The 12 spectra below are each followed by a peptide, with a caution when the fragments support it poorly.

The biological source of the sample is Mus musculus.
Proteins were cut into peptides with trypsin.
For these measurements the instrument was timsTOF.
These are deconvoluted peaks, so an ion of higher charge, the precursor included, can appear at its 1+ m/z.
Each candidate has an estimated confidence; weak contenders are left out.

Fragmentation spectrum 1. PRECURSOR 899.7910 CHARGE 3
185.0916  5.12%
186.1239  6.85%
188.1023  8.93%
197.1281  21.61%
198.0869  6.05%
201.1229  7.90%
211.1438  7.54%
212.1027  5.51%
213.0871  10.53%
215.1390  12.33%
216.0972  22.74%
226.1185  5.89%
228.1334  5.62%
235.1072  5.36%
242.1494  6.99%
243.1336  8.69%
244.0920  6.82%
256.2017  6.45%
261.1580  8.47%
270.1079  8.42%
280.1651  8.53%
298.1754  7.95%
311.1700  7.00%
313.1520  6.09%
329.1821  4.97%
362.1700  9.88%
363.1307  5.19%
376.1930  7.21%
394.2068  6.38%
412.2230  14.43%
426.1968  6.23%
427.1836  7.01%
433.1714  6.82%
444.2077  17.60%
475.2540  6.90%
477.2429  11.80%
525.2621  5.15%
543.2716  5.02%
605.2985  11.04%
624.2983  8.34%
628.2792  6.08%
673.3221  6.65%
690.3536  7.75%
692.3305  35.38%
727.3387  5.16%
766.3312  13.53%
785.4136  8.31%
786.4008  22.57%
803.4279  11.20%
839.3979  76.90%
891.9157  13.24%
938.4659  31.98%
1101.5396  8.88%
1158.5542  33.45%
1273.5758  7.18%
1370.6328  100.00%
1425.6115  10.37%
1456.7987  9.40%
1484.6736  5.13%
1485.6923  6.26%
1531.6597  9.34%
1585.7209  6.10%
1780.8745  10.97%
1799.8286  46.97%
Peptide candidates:
1) NTLDVFLLPVTNPDGYVFSQTSNR 99%
Peak annotations:
185.09,internal-PD-28
188.10,a2
197.13,internal-PV
198.09,b2-18
201.12,internal-VT
211.14,internal-LP
212.10,internal-NP
213.09,internal-PD
215.14,internal-TL
216.10,b2
235.11,internal-FS
261.16,internal-FL
270.11,internal-PDG
280.17,internal-PVT-18
298.18,internal-PVT
311.17,b3-18
313.15,internal-TNP
329.18,b3
362.17,internal-DVF
376.19,y3
426.20,b4-18
427.18,b4-17
433.17,internal-PDGY
444.21,b4
475.25,internal-LDVF
477.24,y4
525.26,b5-18
543.27,b5
605.30,y5
624.30,internal-PVTNPD
673.32,b6-17
692.33,y6
785.41,b7-18
786.40,b7-17
803.43,b7
839.40,y7
938.47,y8
1101.54,y9
1158.55,y10
1273.58,y11
1370.63,y12
1484.67,y13
1585.72,y14

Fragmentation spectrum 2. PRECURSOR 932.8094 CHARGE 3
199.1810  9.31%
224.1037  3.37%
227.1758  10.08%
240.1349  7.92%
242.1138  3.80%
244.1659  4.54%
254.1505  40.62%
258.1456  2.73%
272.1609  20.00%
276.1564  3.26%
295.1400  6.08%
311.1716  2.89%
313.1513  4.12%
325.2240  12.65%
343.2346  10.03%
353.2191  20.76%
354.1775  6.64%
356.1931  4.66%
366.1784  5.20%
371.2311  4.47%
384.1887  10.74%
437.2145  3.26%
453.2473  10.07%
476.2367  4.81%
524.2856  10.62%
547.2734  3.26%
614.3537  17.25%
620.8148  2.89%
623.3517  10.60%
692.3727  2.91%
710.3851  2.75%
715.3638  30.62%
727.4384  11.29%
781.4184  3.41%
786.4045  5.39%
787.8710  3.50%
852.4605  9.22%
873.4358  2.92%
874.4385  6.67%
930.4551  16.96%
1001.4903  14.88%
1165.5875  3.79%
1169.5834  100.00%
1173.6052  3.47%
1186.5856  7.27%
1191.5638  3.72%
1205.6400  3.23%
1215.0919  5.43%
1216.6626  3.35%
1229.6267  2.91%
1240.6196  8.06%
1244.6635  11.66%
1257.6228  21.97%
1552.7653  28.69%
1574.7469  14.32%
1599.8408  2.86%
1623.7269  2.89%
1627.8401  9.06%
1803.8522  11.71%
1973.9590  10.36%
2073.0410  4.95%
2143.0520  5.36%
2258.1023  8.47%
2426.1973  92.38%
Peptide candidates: unidentified

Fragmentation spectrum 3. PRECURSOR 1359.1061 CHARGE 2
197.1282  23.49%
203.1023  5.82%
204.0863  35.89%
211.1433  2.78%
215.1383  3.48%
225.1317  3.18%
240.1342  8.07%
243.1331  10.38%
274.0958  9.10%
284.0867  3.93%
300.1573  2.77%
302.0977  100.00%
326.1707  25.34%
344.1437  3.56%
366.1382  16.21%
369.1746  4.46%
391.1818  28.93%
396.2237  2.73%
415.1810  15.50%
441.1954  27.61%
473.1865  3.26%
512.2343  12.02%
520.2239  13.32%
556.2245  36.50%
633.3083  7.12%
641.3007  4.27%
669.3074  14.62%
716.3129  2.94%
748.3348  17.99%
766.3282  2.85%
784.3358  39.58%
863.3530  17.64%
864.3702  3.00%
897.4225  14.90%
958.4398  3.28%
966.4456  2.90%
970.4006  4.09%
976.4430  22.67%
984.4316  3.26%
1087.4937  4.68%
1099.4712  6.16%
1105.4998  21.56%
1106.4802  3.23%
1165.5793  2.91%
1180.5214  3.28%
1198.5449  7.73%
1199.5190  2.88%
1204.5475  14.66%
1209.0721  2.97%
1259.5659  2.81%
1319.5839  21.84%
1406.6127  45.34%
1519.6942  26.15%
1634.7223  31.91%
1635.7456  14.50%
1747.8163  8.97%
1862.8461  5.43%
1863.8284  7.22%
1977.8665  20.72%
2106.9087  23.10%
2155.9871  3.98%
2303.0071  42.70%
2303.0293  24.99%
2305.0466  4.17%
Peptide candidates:
1) DGELPVEDDIDLSDVELDDLEKDE 99%
Peak annotations:
197.13,internal-PV
211.14,internal-LP
215.14,internal-EL-28
243.13,internal-EL
284.09,b3-18
300.16,internal-GEL
302.10,b3
326.17,internal-PVE
344.14,internal-VED
391.18,y3
415.18,b4
441.20,internal-PVED
473.19,internal-EDDI
512.23,b5
520.22,y4
556.22,internal-PVEDD
633.31,y5
669.31,internal-PVEDDI
748.33,y6
863.35,y7
958.44,y8-18
970.40,b9
976.44,y8
1105.50,y9
1204.55,y10
1319.58,y11
1406.61,y12
1519.69,y13
1634.72,y14
1747.82,y15
1862.85,y16
1977.87,y17
2106.91,y18
2303.03,y20

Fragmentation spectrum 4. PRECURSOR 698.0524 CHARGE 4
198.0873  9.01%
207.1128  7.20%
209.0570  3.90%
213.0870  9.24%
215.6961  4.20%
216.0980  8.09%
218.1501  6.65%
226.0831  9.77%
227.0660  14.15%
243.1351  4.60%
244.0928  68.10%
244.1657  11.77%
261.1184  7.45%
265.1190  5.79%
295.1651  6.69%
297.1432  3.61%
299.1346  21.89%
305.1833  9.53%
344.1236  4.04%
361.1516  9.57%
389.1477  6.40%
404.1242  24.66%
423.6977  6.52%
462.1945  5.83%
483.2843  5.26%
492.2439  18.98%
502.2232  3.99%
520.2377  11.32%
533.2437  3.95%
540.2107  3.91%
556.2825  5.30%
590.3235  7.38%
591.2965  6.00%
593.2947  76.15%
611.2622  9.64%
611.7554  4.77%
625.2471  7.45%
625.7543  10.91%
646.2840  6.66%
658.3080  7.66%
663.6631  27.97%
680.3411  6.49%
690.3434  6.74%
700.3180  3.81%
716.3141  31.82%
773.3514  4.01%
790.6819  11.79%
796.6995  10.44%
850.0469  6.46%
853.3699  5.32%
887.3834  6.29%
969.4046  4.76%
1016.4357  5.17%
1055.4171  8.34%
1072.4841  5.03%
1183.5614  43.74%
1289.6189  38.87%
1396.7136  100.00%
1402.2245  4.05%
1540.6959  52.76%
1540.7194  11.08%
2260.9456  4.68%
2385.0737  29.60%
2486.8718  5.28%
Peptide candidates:
1) DQC(+57.02)PGDRPEH(+57.02)PEAGGIYHC(+57.02)HNSAK 40%
Peak annotations:
216.10,a2
218.15,y2
226.08,b2-18
227.07,b2-17
244.09,b2
305.18,y3
404.12,b3
556.28,y5
625.25,b10(2+)
625.75,b10(2+) 13C
646.28,b17(3+)
716.31,y6
853.37,y7
887.38,b16(2+)
1016.44,y8
1055.42,b9
1540.70,y14

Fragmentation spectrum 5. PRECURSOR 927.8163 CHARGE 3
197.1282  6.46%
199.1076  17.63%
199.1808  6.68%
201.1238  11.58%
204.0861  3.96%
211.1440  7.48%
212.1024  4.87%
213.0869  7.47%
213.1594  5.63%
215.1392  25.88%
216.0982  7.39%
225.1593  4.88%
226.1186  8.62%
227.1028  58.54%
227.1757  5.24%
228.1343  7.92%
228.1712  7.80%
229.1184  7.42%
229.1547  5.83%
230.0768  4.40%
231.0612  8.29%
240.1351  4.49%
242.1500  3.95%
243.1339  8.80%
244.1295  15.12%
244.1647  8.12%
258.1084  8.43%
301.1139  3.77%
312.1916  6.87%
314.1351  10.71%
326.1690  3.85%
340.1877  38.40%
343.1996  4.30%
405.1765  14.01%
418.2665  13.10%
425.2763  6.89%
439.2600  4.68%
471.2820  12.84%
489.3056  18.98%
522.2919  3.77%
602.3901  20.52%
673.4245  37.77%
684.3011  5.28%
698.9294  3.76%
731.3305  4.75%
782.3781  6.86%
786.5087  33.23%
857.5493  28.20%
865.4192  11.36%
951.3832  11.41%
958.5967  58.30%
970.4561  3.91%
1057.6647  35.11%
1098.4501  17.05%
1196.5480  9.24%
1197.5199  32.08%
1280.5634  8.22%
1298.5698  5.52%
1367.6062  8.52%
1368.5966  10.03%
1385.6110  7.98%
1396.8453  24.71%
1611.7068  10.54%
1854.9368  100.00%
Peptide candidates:
1) NDAN(+0.98)PETHAFVTSPEIVTALAIAGTLK 85%
2) N(+0.98)DANPETHAFVTSPEIVTALAIAGTLK 10%
Too few site-determining ions to place the modification firmly.
Peak annotations for the leading candidate:
197.13,internal-TL-18
199.11,internal-PE-28
201.12,y4-17(2+)
213.09,internal-N(+0.98)P
213.16,internal-IV
215.14,internal-TL
227.10,internal-PE
230.08,b2
242.15,internal-IAG
243.13,internal-EI
301.11,b3
314.14,internal-SPE
340.19,internal-PEI
343.20,internal-IAGT
418.27,y4
439.26,internal-PEIV
471.28,y10-17(2+)
489.31,y5
602.39,y6
673.42,y7
684.30,b13-18(2+)
698.93,y14(2+)
786.51,y8
857.55,y9
951.38,b9
958.60,y10
1057.66,y11
1098.45,b10
1197.52,b11
1280.56,b12-18
1298.57,b12
1367.61,b13-18
1385.61,b13
1396.85,y14
1611.71,b15

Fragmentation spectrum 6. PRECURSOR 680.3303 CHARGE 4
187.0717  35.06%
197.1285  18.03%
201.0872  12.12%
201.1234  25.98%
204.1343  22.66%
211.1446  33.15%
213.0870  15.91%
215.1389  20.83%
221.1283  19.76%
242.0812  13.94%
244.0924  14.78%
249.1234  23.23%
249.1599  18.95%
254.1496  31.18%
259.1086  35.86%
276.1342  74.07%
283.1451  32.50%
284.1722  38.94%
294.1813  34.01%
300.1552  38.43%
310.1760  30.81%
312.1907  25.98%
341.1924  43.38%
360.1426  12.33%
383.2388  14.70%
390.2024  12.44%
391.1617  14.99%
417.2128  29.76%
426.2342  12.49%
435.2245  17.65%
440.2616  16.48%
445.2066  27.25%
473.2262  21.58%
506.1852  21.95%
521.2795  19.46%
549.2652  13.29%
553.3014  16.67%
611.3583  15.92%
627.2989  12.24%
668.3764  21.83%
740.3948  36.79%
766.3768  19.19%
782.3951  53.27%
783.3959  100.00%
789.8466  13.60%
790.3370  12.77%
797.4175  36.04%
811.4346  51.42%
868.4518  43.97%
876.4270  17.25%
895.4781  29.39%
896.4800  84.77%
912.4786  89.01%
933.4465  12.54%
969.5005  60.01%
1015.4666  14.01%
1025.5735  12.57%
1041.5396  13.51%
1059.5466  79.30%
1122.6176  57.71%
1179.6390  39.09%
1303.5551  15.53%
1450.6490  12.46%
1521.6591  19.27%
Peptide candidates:
1) FQDDPDGLHQLDGTPLTAEDIVH(+57.02)K 20%
2) FQDDPDGLH(+57.02)QLDGTPLTAEDIVHK 10%
Too few site-determining ions to place the modification firmly.
Peak annotations for the leading candidate:
259.11,b2-17
276.13,b2
294.18,internal-TPL-18
312.19,internal-TPL
341.19,y2
390.20,y6-18(2+)
391.16,b3
440.26,y3
506.19,b4
627.30,internal-PLTAED
668.38,y5
797.42,y6
868.45,y7
969.50,y8
1179.64,y10
1521.66,b14-18

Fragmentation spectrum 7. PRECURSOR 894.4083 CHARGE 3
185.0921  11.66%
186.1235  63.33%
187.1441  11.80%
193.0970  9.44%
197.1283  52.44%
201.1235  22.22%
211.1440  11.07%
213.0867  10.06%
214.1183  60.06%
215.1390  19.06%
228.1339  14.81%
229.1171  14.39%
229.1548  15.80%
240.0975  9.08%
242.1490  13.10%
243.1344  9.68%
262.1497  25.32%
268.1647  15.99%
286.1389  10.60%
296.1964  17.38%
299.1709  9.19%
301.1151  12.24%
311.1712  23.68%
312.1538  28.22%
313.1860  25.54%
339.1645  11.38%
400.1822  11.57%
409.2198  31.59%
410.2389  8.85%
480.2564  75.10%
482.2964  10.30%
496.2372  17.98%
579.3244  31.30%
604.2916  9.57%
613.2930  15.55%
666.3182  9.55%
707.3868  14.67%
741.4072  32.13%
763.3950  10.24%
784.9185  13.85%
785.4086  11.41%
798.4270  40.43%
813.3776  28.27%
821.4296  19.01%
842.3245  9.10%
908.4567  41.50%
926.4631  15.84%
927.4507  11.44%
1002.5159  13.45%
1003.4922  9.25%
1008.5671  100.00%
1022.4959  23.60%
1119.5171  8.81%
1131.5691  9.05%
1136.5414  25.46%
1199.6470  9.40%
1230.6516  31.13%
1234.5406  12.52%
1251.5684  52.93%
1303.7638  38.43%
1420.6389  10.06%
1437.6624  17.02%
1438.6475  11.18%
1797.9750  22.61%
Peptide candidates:
1) NVVN(+0.98)GQPFSNWWDNNSNQVAFSR 85%
2) NVVNGQ(+0.98)PFSNWWDNNSNQVAFSR 10%
Too few site-determining ions to place the modification firmly.
Peak annotations for the leading candidate:
186.12,a2
214.12,b2
262.15,y2
299.17,internal-QVA
301.12,internal-N(+0.98)GQ
313.19,b3
400.18,internal-VN(+0.98)GQ
409.22,y3
480.26,y4
579.32,y5
613.29,b6
707.39,y6
821.43,y7
908.46,y8
1022.50,y9
1119.52,y10-17
1136.54,y10
1234.54,y21(2+)
1251.57,y11
1437.66,y12

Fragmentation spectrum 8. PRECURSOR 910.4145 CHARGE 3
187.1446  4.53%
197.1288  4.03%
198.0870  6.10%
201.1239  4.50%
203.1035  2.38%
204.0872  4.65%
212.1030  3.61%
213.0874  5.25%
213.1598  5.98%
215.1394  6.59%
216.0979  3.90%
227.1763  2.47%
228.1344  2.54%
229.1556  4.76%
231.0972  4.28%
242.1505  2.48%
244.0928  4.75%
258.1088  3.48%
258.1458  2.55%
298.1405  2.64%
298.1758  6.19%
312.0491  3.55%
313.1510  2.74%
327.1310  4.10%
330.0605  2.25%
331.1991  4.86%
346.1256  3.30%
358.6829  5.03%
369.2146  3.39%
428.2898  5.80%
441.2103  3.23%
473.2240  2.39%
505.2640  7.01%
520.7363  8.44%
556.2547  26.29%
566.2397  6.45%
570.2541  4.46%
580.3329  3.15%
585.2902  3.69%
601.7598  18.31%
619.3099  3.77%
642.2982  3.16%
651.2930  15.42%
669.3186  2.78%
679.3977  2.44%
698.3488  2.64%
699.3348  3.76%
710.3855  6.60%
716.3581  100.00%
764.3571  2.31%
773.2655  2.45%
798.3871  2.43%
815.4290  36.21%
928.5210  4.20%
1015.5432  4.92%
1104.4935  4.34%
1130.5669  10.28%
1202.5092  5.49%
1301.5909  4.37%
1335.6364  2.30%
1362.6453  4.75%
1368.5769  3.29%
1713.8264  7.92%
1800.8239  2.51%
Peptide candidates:
1) LTTASEGC(+57.02)SGFQETEDSIVPNTQEK picked at isotope +1 90%
Peak annotations:
187.14,a2
197.13,b2-18
198.09,internal-NT-18
201.12,internal-SI
203.10,internal-TT
212.10,internal-PN
213.09,internal-ET-18
213.16,internal-IV
215.14,b2
216.10,internal-NT
231.10,internal-ET
258.11,internal-QE
258.15,y2-18
298.18,b3-18
313.15,internal-PNT
346.13,internal-TED
358.68,y6(2+)
369.21,b4-18
441.21,internal-PNTQ
505.26,y4
570.25,internal-PNTQE
585.29,b6-18
619.31,y5
698.35,y6-18
699.33,y6-17
716.36,y6
815.43,y7
928.52,y8
1015.54,y9
1130.57,y10
1368.58,b13

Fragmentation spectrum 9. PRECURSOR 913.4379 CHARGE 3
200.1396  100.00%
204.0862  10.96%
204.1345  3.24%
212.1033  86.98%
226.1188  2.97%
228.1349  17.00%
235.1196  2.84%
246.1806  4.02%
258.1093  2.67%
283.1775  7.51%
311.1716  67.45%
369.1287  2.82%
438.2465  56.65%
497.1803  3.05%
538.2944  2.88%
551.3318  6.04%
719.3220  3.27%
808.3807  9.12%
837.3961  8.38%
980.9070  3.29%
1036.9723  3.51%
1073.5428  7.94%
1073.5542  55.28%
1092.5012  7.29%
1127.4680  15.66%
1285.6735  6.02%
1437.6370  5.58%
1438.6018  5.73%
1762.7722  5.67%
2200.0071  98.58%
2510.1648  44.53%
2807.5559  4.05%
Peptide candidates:
1) NIPNVPENDANKNEDPSSNHLPHGK picked at isotope +1 90%
Peak annotations:
200.14,a2
204.13,y2
212.10,internal-PN
228.13,b2
235.12,internal-PH
311.17,internal-PNV
438.25,y4
538.29,b5
551.33,y5
837.40,y15(2+)
1073.55,y10
2200.01,y20
2510.16,y23

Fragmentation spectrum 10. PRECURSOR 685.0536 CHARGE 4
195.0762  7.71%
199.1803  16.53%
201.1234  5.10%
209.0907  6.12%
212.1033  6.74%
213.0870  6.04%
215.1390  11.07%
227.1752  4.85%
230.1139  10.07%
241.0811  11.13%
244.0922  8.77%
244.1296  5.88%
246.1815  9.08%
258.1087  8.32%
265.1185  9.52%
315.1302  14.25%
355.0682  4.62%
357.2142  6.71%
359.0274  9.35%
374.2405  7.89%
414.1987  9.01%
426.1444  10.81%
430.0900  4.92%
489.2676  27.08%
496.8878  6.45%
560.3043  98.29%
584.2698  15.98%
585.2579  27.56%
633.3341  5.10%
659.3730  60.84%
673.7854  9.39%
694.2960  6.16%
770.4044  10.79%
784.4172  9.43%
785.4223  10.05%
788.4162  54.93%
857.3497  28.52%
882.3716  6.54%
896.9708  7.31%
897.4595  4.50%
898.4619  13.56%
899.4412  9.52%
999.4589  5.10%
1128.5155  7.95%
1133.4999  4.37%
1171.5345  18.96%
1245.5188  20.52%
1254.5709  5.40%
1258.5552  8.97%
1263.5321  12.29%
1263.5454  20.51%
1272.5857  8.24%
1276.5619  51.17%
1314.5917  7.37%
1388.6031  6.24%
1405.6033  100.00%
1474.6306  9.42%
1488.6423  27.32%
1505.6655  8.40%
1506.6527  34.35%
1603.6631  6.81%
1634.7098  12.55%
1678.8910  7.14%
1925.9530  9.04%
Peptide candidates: no confident match

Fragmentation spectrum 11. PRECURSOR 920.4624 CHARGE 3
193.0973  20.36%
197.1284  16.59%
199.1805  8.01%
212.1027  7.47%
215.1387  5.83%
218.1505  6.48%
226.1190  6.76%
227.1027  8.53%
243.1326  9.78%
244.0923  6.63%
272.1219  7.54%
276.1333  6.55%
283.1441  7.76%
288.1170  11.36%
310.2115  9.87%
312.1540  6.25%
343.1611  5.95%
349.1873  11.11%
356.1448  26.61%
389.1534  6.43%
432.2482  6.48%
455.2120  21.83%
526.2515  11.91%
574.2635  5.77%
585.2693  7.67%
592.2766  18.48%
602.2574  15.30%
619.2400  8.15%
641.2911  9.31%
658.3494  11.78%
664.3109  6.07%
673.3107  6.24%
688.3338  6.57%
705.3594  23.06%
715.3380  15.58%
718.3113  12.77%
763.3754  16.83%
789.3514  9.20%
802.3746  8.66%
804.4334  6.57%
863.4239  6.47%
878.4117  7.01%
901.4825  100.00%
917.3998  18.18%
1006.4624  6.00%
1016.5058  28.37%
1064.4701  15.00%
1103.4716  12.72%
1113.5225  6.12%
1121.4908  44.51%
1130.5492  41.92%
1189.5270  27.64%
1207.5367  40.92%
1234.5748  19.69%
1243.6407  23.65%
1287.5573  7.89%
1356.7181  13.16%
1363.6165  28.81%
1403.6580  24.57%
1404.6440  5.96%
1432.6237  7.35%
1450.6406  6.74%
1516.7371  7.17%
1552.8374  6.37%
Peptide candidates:
1) (+57.02)-YKEWVDQNSPVLLNDPVLC(+57.02)DVAK 40%
2) YK(+57.02)EWVDQNSPVLLNDPVLC(+57.02)DVAK 25%
Too few site-determining ions to place the modification firmly.
Peak annotations for the leading candidate:
193.10,a1
197.13,internal-PV
218.15,y2
244.09,internal-DQ
310.21,internal-PVL
312.15,internal-DPV
343.16,internal-VDQ
349.19,b2
432.25,y4
574.26,y5-18
585.27,internal-PVLC(+57.02)D
592.28,y5
664.31,b4
688.33,y6-17
705.36,y6
763.38,b5
804.43,y7
863.42,b14-18(2+)
878.41,b6
901.48,y8
1006.46,b7
1016.51,y9
1103.47,b8-17
1113.52,y10-17
1130.55,y10
1189.53,b9-18
1207.54,b9
1243.64,y11
1287.56,b10-17
1356.72,y12
1403.66,b11
1516.74,b12
1552.84,y14

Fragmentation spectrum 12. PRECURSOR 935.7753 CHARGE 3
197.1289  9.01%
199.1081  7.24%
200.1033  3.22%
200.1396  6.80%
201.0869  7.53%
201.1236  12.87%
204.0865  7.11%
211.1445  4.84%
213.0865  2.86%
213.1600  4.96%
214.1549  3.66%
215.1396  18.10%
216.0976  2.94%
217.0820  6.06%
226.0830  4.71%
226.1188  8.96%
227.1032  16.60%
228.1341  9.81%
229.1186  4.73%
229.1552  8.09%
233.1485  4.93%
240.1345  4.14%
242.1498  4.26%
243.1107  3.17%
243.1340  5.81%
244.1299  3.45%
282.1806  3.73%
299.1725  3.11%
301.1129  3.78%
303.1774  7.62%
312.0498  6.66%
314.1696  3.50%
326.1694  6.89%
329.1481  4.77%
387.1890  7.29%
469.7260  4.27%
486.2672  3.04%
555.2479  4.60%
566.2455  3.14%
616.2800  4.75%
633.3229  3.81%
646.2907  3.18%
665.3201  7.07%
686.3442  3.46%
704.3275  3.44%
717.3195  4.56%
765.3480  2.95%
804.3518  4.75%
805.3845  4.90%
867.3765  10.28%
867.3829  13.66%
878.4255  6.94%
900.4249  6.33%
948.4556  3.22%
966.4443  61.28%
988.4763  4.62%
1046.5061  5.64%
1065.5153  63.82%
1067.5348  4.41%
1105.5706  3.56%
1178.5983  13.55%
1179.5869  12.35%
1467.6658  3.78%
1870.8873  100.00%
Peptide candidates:
1) GHSHFVSDVVISSDGQFALSGSWDGTL 90%
Peak annotations:
201.09,b4-18(2+)
201.12,internal-IS
213.16,internal-VI
215.14,y2-18
233.15,y2
301.11,internal-DGQ
314.17,internal-DVV
387.19,y4-18
566.25,b5
633.32,b12(2+)
665.32,b6
717.32,y7-18
804.35,y8-18
867.38,b8
900.42,b17(2+)
966.44,b9
988.48,y10-18
1065.52,b10
1178.60,b11
1467.67,b14
1870.89,b18